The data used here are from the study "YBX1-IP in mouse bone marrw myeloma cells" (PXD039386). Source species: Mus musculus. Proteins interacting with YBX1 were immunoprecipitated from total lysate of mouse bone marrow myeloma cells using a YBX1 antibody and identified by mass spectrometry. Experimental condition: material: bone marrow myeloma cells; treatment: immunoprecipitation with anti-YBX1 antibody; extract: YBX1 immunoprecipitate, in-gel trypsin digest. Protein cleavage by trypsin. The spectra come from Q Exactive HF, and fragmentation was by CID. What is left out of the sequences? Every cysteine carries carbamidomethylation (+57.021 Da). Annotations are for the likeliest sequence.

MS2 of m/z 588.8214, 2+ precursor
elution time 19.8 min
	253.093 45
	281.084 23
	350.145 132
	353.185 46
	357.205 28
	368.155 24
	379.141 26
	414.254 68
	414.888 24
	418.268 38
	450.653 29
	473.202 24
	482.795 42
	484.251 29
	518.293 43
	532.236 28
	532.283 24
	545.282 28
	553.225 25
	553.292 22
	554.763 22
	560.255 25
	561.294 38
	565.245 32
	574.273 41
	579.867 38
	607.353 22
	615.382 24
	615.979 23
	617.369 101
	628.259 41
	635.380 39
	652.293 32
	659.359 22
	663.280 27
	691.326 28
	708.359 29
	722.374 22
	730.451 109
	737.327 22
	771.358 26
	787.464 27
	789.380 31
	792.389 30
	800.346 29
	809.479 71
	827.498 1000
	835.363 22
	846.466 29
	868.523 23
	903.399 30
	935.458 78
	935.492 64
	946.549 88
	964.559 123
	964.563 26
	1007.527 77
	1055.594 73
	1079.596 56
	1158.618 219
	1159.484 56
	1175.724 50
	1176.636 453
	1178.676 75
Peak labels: y4 (518.293), y5 +V (617.369), y6 +I (730.451), y7 +P (827.498), y7++ (414.254), y8 +H (964.559), y9 +D (1079.596), b3 +PDH (350.145), b6 +PIV (659.359), y7-H2O (809.479), y8-H2O (946.549), precursor (1176.636), int(DH) (253.093)
Proposed peptides:
* PDHPIVETLR [high]
Mods: none
Calculated mass: 1175.6299 Da
Cleavages seen: 6 of 9
From protein: Heat shock protein HSP 90-beta (Hsp90ab1, P11499)
Position in protein: 630-639
Taxon: Mus musculus
Peptide ends: one end was not made by the enzyme
Order taken from the database: E7-R10